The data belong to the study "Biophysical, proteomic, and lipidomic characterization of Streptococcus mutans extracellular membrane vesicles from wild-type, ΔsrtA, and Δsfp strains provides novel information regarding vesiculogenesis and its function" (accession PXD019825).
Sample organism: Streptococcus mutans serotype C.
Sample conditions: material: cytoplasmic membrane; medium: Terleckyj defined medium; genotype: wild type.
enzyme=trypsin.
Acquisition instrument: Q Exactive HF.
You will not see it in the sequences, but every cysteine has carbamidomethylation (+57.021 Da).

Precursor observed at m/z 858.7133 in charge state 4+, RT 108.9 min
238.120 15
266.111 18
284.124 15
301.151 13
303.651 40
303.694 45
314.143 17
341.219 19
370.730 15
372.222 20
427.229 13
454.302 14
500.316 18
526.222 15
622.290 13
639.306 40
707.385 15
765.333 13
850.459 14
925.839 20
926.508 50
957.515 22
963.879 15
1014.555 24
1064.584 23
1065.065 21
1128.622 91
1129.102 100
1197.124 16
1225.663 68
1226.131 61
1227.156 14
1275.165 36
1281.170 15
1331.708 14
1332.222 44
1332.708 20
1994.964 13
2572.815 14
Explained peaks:
370.730 → y6^2+
707.385 → y12^2+
957.515 → y17^2+
1064.584 → y19^2+
1128.622 → y21^2+
1197.124 → y22^2+
1225.663 → y23^2+
1275.165 → y24^2+
850.459 → y24^3+
1331.708 → y25^2+
925.839 → y26^3+
284.124 → b3-18
526.222 → b5-18
639.306 → b6-18
301.151 → int(TAQ)
314.143 → int(AQN)
341.219 → int(NIL)
427.229 → int(AQNI)
454.302 → int(NILI)
Sequences that fit:
1. ETAQNILIVGHGATLTASIQTLLGCEPAQLRR 90%
Mods: only the fixed ones
Molecular formula: C147H251N45O47S
Theoretical neutral mass: 3430.8355 Da
Explained intensity: 45%
Backbone bonds with an ion: 10 of 31
Taxon: Streptococcus mutans
Observed mass: 3430.824 Da